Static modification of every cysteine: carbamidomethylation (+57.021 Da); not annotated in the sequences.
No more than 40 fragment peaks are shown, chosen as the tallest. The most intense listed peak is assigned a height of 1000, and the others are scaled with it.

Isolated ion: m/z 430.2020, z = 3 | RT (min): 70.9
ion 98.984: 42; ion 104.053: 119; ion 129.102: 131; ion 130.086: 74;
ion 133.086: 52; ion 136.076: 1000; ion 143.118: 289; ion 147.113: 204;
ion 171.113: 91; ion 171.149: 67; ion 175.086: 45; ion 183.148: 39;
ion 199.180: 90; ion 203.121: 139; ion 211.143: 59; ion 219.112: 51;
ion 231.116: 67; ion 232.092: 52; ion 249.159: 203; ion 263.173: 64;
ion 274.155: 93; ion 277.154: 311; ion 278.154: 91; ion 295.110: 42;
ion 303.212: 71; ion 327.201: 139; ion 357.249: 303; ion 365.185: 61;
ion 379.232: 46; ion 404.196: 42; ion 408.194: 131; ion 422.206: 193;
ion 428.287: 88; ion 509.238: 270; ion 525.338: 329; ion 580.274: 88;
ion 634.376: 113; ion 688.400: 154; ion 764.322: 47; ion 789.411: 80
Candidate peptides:
1. LYMVSDASGSMK - 99%
Modified residues: none
Molecular formula: C54H89N13O19S2
Matched intensity: 59%
Bond coverage: 8 of 11
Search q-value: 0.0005
Protein match: Scinderin (Scin, Q60604)
Location: 251-262
Protein's organism: Mus musculus
Precursor neutral mass: 1287.584 Da
Fragment ions: M immonium at 104.053; y1-18 at 129.102; y1-17 at 130.086; Y immonium at 136.076; y1 at 147.113; int(MV-28) at 203.121; int(MV) at 231.116; int(SGS) at 232.092; a2 at 249.159; b2 at 277.154; y2 at 278.154; int(YM) at 295.110; y3 at 365.185; y4-18 at 404.196; b3 at 408.194; y4 at 422.206; y5 at 509.238; y6 at 580.274; y8-18 at 764.322
Probably co-isolated: GLYPAPLK, 2+, precursor 429.76. Ions: b2 at 171.113; y3 at 357.249; y4 at 428.287; y5 at 525.338; y6 at 688.400

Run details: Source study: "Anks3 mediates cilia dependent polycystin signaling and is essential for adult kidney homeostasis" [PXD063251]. The sample analysed here came from Mus musculus. Sample conditions: strain: Pkd1 flox/flox; Pax8rtTA; TetOCre; material: primary kidney cell culture; extract: anti-Anks3 immunoprecipitate, 75 kDa gel band. Peptides were generated by digestion with trypsin. What were the spectra measured on? Q Exactive Plus.